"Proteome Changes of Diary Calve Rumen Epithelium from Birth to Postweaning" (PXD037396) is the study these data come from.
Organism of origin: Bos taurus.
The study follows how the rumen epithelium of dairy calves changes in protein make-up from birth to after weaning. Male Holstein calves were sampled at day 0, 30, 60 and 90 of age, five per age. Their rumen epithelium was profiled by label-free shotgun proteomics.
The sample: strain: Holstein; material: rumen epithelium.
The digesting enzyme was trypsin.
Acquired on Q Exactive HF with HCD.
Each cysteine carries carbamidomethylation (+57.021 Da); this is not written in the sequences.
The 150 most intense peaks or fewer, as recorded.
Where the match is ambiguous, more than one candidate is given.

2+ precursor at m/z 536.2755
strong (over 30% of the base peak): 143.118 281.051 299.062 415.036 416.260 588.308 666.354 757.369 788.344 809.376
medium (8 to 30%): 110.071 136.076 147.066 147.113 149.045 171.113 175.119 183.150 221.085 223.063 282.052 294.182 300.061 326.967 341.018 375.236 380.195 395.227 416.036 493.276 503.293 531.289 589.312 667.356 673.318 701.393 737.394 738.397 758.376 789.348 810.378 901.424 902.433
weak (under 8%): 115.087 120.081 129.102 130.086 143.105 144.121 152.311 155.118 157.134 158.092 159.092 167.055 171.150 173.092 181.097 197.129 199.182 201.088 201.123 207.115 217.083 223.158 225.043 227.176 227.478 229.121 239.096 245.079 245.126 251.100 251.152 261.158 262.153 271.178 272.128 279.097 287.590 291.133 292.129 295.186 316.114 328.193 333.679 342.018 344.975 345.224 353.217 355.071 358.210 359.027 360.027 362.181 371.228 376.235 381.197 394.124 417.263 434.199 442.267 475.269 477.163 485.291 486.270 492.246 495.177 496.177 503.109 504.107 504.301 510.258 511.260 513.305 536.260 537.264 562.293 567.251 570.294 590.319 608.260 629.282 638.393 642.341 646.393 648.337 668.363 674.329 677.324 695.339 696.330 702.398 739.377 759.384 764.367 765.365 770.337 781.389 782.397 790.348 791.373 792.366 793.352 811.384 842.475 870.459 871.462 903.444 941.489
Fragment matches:
147.113 → y(1)
294.182 → y(2)
395.227 → y(3)
510.258 → y(4)
673.318 → y(5)
788.344 → y(6)
901.424 → y(7)
171.113 → b(2)
562.293 → b(5)
677.324 → b(6)
129.102 → y(1)-H2O
130.086 → y(1)-NH3
492.246 → y(4)-H2O
770.337 → y(6)-H2O
143.118 → a(2)
120.081 → immonium F
136.076 → immonium Y
144.121 → a(2) isotope
295.186 → y(2) isotope
511.260 → y(4) isotope
789.348 → y(6) isotope
790.348 → y(6) 2nd isotope
902.433 → y(7) isotope
903.444 → y(7) 2nd isotope
Suggested sequence: GLIDYDTFK, 0.90
Modified residues: none | Precursor mass error: +7.5 ppm | Explained intensity: 19% | Bond coverage: 7 of 8 | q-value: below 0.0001 | Protein: Desmoplakin (DSP, E1BKT9) | Protein's organism: Bos taurus | Measured neutral mass: 1070.536 Da